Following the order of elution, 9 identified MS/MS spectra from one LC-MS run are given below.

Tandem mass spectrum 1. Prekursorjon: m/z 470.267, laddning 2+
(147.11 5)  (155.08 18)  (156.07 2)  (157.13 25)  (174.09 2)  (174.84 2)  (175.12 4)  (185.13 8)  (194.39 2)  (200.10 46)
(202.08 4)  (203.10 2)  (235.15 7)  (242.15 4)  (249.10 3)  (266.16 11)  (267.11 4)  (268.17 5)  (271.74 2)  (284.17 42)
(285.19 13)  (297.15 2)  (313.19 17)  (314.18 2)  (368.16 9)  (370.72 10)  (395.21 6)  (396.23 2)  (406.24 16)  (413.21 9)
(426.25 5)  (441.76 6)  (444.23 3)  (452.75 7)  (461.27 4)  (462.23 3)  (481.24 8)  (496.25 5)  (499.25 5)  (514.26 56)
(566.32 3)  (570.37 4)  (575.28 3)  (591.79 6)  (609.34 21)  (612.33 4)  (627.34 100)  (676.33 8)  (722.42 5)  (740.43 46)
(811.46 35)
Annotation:
147.11,y1
157.13,int AI-CO
185.13,int AI
200.10,b3
249.10,int EH-H2O
266.16,y2-H2O
267.11,int EH
284.17,y2
285.19,a4
313.19,b4
314.18,y5^2
368.16,int TEH
370.72,y6^2
395.21,y3-H2O
406.24,y7^2
413.21,y3
441.76,y8^2
461.27,precursor-H2O^2
481.24,int LTEH
496.25,y4-H2O
514.26,y4
609.34,y5-H2O
627.34,y5
722.42,y6-H2O
740.43,y6
811.46,y7
Peptide: GAAILTEHK, 0.99

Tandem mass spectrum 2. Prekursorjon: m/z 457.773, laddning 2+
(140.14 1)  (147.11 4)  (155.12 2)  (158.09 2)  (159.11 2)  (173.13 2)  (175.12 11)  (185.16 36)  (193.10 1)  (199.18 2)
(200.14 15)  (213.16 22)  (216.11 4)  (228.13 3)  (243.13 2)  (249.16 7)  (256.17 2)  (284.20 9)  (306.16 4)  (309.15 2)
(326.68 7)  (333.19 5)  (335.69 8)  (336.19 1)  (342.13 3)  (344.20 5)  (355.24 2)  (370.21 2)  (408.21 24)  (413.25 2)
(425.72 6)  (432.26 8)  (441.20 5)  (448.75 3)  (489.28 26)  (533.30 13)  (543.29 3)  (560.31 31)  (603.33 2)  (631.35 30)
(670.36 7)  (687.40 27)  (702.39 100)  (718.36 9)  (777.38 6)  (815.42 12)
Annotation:
158.09,y1-NH3
175.12,y1
185.16,a2
213.16,b2
228.13,int AGV
256.17,int LAA
284.20,b3
333.19,y3
355.24,b4
432.26,y4
489.28,y5
543.29,y6-NH3
560.31,y6
631.35,y7
702.39,y8
Peptide: VLAAAGVASR, 0.99

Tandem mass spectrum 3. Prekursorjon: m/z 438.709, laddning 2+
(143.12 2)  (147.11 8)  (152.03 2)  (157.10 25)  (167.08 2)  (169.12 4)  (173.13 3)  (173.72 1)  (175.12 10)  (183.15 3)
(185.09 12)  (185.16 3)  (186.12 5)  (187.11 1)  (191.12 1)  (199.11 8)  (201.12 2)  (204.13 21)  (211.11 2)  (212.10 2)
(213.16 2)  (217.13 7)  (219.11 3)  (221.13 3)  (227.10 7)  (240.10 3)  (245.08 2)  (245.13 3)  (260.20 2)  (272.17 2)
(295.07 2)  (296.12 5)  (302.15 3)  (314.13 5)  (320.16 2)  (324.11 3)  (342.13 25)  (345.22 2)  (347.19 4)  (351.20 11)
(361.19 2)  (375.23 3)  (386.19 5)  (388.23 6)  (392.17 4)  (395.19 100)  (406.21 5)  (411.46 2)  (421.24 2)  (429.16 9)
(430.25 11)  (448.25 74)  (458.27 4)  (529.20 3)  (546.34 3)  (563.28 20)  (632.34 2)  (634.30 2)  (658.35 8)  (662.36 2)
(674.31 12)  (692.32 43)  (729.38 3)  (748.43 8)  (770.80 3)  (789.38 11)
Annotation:
147.11,y1
157.10,a2
167.08,b2-H2O
185.09,b2
186.12,y2-H2O
187.11,y2-NH3
199.11,int PE-CO
204.13,y2
217.13,int PF-CO
227.10,int PE
245.08,int ED
245.13,int PF
296.12,b3-H2O
302.15,int PFG
314.13,b3
342.13,int PED
351.20,y3
386.19,y7-H2O^2
395.19,y7^2
429.16,b4
430.25,y4-H2O
448.25,y4
563.28,y5
674.31,y6-H2O
692.32,y6
789.38,y7
Peptide: SPEDPFGK, 0.99

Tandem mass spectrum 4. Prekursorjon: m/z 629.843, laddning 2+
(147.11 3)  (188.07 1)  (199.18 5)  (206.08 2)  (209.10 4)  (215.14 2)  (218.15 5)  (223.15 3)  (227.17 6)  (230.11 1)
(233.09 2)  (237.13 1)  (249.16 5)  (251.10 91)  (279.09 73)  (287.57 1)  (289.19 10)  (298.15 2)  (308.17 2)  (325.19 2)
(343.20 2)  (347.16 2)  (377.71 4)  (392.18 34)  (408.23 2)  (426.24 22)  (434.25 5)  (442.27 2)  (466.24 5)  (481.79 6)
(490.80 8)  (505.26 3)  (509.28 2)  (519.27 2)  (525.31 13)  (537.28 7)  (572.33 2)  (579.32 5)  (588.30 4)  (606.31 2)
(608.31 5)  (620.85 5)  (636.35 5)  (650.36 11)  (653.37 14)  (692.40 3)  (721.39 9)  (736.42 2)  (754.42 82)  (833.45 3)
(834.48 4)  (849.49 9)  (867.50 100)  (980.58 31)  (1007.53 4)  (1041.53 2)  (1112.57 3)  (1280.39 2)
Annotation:
147.11,y1
199.18,int IL-CO
209.10,int HA
215.14,int LT
218.15,y2
227.17,int IL
230.11,int TQ
237.13,int VH
251.10,a2
279.09,b2
289.19,y3
308.17,int VHA
325.19,int LTQ-H2O
343.20,int LTQ
377.71,y7^2
392.18,b3
408.23,y4-H2O
426.24,y4
434.25,y8^2
442.27,int LTQV
466.24,int TQVH
481.79,y9-H2O^2
490.80,y9^2
505.26,b4
525.31,y5
572.33,y10^2
588.30,b5-H2O
606.31,b5
636.35,y6-NH3
653.37,y6
754.42,y7
849.49,y8-H2O
867.50,y8
980.58,y9
1041.53,b9
1112.57,b10
Peptide: DYILTQVHAAK, 0.99

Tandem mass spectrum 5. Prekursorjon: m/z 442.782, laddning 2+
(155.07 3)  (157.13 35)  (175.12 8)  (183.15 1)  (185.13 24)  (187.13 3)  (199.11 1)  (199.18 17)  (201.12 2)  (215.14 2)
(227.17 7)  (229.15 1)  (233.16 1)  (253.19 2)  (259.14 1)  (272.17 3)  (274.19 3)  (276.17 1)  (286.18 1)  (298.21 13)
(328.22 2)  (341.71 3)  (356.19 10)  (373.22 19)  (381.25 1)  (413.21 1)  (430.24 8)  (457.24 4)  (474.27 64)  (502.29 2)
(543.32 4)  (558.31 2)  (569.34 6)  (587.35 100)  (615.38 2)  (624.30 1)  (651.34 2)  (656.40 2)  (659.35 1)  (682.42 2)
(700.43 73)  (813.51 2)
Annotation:
157.13,a2
175.12,y1
185.13,b2
199.11,int TP
199.18,int LI-CO
215.14,int IT
227.17,int LI
259.14,y2-NH3
276.17,y2
298.21,b3
328.22,int IIT
341.71,y6-H2O^2
356.19,y3-NH3
373.22,y3
457.24,y4-NH3
474.27,y4
569.34,y5-H2O
587.35,y5
682.42,y6-H2O
700.43,y6
Peptide: ALIITPTR, 0.99

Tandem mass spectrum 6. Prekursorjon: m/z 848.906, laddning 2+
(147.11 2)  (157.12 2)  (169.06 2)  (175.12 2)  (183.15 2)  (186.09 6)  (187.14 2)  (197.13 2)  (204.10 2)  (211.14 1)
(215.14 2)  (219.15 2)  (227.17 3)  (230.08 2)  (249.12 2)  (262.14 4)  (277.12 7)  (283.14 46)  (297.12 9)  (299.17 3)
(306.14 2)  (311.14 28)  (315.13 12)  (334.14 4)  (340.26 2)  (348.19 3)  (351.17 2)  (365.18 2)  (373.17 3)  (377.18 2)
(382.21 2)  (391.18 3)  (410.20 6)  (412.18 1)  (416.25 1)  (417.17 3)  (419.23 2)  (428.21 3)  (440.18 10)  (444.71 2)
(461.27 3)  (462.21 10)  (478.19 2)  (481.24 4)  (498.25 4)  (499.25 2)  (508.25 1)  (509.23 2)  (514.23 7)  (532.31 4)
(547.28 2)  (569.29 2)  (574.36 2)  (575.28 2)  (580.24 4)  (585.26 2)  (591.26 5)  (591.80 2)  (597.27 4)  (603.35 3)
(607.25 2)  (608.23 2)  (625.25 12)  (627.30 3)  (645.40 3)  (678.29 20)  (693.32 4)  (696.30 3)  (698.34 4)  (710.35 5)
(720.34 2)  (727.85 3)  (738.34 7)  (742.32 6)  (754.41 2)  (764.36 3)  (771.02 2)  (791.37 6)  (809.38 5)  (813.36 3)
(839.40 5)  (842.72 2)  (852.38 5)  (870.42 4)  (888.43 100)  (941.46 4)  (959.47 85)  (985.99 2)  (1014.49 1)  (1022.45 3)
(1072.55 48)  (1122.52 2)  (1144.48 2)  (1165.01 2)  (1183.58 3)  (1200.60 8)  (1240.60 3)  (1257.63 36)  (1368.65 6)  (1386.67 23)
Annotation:
147.11,y1
183.15,int PI-CO
186.09,int GQ
211.14,int PI
249.12,int FE-CO
262.14,y2
277.12,int FE
283.14,a2
297.12,int EGQ-H2O
299.17,int GQI
311.14,b2
315.13,int EGQ
334.14,int FEG
373.17,y3-H2O
391.18,y3
412.18,a3
428.21,int EGQI
440.18,b3
444.71,y8^2
462.21,y4
498.25,int PISEA
591.26,y5
591.80,y11-H2O^2
597.27,a5
607.25,b5-H2O
608.23,b5-NH3
625.25,b5
627.30,int PISEAE
678.29,y6
720.34,b6-H2O
738.34,b6
791.37,y7
809.38,b7
870.42,y8-H2O
888.43,y8
941.46,y9-H2O
959.47,y9
1072.55,y10
1183.58,y11-NH3
1200.60,y11
1240.60,y12-NH3
1257.63,y12
1368.65,y13-H2O
1386.67,y13
Peptide: YFEGQIAPISEAEDK, 0.99

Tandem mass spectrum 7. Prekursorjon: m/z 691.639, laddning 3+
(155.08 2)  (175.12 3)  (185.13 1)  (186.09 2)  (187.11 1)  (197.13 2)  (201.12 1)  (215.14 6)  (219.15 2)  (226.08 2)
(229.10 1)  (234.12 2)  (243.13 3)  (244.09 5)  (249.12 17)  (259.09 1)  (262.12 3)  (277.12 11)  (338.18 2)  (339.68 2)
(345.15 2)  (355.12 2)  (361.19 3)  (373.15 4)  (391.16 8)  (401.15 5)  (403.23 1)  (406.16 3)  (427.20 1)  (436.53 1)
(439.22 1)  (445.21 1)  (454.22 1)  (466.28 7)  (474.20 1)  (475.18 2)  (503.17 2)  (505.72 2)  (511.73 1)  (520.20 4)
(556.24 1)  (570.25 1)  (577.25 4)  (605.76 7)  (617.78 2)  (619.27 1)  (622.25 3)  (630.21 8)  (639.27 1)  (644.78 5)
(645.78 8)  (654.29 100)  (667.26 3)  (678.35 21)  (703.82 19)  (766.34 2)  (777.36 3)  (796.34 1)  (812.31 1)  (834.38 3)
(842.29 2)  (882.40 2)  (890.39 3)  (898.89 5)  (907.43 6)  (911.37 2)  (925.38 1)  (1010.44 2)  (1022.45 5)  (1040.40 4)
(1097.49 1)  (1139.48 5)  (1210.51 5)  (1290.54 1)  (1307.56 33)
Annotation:
155.08,int PG
175.12,y1
197.13,int VP
226.08,int EN-H2O
234.12,int NF-CO
244.09,int EN
249.12,a2
259.09,int EE
262.12,int NF
277.12,b2
338.18,y2
339.68,y5^2
361.19,int NFV
373.15,int ENF-H2O
391.16,int ENF
401.15,int PGMD
406.16,b3
445.21,y7-H2O^2
454.22,y7^2
466.28,y3
511.73,y8^2
520.20,b4
577.25,y9^2
605.76,y10^2
630.21,int PGMDND
645.78,y11-NH3^2
654.29,y11^2
678.35,y5
703.82,y12^2
766.34,b6
777.36,y13^2
834.38,y14^2
890.39,y7-NH3
898.89,y15^2
907.43,y7
1022.45,y8
1210.51,y10
1290.54,y11-NH3
1307.56,y11
Peptide: FEENFVPGMDNDPDKYR, 0.99

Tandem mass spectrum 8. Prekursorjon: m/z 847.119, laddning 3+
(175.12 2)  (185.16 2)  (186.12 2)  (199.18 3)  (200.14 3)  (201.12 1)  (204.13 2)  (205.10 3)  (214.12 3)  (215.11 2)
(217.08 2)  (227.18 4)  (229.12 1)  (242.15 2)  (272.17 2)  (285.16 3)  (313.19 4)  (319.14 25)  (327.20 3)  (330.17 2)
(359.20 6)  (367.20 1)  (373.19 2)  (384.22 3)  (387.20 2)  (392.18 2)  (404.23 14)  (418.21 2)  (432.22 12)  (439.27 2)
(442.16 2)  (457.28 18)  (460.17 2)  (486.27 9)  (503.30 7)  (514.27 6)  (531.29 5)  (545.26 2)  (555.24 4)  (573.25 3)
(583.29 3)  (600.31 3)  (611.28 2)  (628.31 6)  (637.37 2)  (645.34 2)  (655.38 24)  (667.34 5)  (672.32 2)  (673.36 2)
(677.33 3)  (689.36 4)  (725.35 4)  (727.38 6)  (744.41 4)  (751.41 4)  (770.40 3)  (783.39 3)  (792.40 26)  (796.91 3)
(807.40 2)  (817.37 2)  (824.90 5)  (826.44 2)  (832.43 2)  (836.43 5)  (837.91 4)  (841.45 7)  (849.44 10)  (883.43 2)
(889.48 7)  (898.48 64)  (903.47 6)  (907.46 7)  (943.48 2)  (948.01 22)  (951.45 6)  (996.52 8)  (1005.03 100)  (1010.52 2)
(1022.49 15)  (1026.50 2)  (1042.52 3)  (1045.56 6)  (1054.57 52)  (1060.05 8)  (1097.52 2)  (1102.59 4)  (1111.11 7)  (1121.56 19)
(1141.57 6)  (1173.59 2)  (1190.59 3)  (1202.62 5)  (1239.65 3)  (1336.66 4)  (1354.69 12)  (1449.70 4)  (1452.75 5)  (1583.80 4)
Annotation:
186.12,y2-H2O
204.13,y2
205.10,b2
214.12,int VN
285.16,int GNL
313.19,int VNV
319.14,b3
327.20,int NLV
384.22,int GNLV
404.23,a4
432.22,b4
457.28,y5
503.30,a5
514.27,b5-NH3
531.29,b5
628.31,b6-NH3
637.37,y7-H2O
645.34,b6
655.38,y7
677.33,int PRPNPD
727.38,b7-NH3
744.41,b7
770.40,y8
783.39,y15-H2O^2
792.40,y15^2
826.44,b8-NH3
841.45,precursor-NH3^3
889.48,y17-H2O^2
898.48,y17^2
907.46,y9
948.01,y18^2
996.52,y19-NH3^2
1005.03,y19^2
1022.49,y10
1045.56,y20-H2O^2
1054.57,y20^2
1102.59,y21-NH3^2
1111.11,y21^2
1583.80,y15
Peptide: FGNLVNVVIPRPNPDHDPTPGVGK, 0.99

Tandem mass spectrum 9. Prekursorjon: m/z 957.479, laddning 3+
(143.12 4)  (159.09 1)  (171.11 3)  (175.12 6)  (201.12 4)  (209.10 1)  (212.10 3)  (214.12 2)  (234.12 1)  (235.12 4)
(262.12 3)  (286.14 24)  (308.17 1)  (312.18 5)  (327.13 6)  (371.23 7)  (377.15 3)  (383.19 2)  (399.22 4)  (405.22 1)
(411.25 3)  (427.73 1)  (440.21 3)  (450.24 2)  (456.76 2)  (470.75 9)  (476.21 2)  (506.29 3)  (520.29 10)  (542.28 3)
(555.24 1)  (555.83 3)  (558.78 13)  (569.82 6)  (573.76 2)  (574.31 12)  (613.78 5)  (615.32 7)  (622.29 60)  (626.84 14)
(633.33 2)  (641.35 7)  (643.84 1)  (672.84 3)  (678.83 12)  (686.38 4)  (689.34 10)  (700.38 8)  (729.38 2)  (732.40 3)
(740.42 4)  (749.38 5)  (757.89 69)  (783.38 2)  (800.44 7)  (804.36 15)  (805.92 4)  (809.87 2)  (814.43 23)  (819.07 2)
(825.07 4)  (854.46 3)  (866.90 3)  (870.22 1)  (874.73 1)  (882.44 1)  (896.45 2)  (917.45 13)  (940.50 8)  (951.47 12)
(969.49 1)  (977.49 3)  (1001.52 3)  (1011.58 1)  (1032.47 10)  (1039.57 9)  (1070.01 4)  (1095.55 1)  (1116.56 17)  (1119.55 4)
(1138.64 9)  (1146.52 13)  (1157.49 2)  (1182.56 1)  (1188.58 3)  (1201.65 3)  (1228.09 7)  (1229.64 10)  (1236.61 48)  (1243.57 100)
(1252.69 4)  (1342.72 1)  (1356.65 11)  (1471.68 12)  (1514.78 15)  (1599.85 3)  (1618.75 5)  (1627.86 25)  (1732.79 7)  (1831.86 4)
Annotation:
143.12,a2
171.11,b2
175.12,y1
209.10,int AH
212.10,int PN
214.12,int VN
234.12,int NF-CO
235.12,int PH
262.12,int NF
286.14,b3
308.17,int HVA
312.18,y2
327.13,int PND
371.23,a4
377.15,int NFD
399.22,b4
405.22,int PHVA
411.25,y3
440.21,int DLPN
450.24,int HVVN
470.75,b9^2
476.21,int VNFD
520.29,b10^2
542.28,int PHVAH
555.24,int PNDID
569.82,b11^2
573.76,y9^2
574.31,y4
613.78,y10-NH3^2
615.32,b6-H2O
622.29,y10^2
626.84,b12^2
633.33,b6
641.35,int PHVAHV
678.83,y11^2
689.34,y5
700.38,b13^2
732.40,b7
749.38,b14-NH3^2
757.89,b14^2
804.36,y6
805.92,b15-NH3^2
809.87,y13^2
814.43,b15^2
866.90,y14^2
917.45,y7
940.50,b9
951.47,precursor-H2O^3
977.49,b18^2
1011.58,a10
1032.47,y8
1039.57,b10
1070.01,y18^2
1119.55,y19^2
1138.64,b11
1146.52,y9
1228.09,y21-NH3^2
1236.61,y21^2
1243.57,y10
1356.65,y11
1471.68,y12
1514.78,b14
1618.75,y13
1627.86,b15
1732.79,y14
1831.86,y15
Peptide: GLDIPHVAHVVNFDLPNDIDDYVHR, 0.99

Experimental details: Organism: Arabidopsis thaliana. Affinity purification coupled to mass spectrometry in Arabidopsis cell suspension cultures was used to define the composition of the outer kinetochore KMN complex in plants. DSN1, CSM1 (N- and C-terminal GSrhino fusions) and KNL1 (N-terminal fusion) served as baits, each purified in triplicate. Interactors were filtered against a large control AP-MS dataset of non-related baits. Sample conditions: material: cell suspension culture; extract: GSrhino affinity purification, on-bead digest. Cleavage enzyme: trypsin. Instrument of acquisition: Q Exactive.